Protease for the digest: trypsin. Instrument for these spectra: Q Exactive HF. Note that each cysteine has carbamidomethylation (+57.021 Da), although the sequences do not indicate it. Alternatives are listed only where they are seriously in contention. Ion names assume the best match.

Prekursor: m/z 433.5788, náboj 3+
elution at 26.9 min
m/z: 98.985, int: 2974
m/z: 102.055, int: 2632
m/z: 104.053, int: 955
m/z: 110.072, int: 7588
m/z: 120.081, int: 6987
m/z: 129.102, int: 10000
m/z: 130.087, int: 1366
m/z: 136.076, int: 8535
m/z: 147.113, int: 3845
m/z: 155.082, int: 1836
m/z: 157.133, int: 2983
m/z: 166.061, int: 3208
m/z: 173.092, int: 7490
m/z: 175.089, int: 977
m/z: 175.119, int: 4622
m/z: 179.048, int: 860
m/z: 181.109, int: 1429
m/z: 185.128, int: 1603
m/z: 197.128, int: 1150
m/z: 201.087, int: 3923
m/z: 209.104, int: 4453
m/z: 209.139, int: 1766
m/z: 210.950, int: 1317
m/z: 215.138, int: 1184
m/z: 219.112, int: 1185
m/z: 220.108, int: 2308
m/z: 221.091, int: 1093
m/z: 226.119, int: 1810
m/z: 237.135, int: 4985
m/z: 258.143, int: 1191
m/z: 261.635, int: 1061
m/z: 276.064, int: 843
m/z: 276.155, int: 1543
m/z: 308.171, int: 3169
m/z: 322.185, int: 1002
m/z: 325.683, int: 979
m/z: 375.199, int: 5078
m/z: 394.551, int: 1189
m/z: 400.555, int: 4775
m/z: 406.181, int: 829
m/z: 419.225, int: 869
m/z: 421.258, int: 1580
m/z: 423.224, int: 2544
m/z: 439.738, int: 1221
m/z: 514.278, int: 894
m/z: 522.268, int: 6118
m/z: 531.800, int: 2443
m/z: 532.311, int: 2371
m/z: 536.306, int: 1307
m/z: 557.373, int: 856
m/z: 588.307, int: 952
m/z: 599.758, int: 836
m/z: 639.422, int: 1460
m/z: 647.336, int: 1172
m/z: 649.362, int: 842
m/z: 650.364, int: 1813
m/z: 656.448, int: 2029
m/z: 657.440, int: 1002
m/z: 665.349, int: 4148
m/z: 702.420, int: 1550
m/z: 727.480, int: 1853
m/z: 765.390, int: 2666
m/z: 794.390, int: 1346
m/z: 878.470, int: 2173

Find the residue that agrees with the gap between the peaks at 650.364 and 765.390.
The interval measures 115.026 and matches aspartate (D), residue mass 115.027.

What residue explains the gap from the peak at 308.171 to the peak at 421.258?
The gap equals 113.087 and corresponds to leucine or isoleucine (L/I), which has a residue mass of 113.084.

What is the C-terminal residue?
Residue: arginine (R).

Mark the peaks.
[(175.119, "y1"), (375.199, "y3"), (522.268, "y4"), (261.635, "y4^2"), (650.364, "y5"), (325.683, "y5^2"), (765.390, "y6"), (878.470, "y7"), (439.738, "y7^2"), (531.800, "y9^2"), (400.555, "y10^3"), (237.135, "b2"), (308.171, "b3"), (421.258, "b4"), (649.362, "b6"), (209.139, "a2"), (322.185, "internal HAI"), (102.055, "immonium E"), (110.072, "immonium H"), (120.081, "immonium F")]

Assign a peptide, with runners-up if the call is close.
VHAIIDKFAER
Assignment confidence: 0.99